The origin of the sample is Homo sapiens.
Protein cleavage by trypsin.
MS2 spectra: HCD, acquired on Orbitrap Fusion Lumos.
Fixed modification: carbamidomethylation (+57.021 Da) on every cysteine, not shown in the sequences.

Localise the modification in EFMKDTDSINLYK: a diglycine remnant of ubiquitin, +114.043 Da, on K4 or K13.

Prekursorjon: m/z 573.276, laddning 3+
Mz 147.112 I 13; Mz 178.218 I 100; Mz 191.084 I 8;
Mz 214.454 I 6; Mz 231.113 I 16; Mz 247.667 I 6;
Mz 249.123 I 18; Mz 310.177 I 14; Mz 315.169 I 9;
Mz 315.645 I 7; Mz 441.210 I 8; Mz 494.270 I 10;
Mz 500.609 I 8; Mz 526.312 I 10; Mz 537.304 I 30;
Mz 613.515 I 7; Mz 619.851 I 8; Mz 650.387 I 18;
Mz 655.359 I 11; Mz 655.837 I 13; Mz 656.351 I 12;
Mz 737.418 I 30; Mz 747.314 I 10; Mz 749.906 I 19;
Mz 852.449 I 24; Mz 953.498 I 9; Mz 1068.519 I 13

A modification at K4 accounts for y5 at 650.387, y6 at 737.418 and y7 at 852.449, whereas one at K13 does not. With the modification at K4, the peptide reads EFMK(gg)DTDSINLYK.

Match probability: 99%
Peak annotations:
147.112  y1
310.177  y2
537.304  y4
650.387  y5
737.418  y6
852.449  y7
953.498  y8
1068.519  y9
655.837  y10++
747.314  b5-H2O
249.123  a2
315.169  int. SIN